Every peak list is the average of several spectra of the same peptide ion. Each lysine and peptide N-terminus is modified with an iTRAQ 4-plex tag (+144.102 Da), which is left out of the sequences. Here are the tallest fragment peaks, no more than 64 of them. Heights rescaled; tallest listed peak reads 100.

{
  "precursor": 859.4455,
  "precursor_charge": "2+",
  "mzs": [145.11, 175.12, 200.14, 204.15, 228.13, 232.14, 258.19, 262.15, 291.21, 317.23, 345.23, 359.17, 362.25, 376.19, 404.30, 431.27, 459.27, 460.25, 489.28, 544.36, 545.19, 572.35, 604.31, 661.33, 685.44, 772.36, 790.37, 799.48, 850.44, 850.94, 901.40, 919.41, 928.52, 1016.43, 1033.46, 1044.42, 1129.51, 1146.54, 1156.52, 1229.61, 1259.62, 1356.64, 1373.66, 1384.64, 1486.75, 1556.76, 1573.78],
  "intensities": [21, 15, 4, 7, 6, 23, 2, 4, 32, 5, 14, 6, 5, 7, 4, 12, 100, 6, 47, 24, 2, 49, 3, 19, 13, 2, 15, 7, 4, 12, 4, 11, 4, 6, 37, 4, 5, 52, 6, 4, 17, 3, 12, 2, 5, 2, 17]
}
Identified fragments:
175.12 y1
262.15 y2
376.19 y3
489.28 y4
604.31 y5
661.33 y6
790.37 y7
919.41 y8
1033.46 y9
1146.54 y10
1259.62 y11
1373.66 y12
1486.75 y13
232.14 b1
345.23 b2
459.27 b3
572.35 b4
685.44 b5
799.48 b6
928.52 b7
1229.61 b10
359.17 y3-NH3
772.36 y7-H2O
901.40 y8-H2O
1016.43 y9-NH3
1129.51 y10-NH3
1356.64 y12-NH3
204.15 a1
317.23 a2
431.27 a3
544.36 a4
850.44 precursor-H2O²⁺
850.94 precursor-NH3²⁺
200.14 int(LN-CO)
228.13 int(LN)
145.11 cleaved tag
Top candidate: SLNILNEEGDINSR
Match confidence: almost certain
Monoisotopic mass: 1716.8764 Da
Explained intensity: 87%

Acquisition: The sample was prepared from Plasmodium falciparum. Method used for fragmentation: HCD.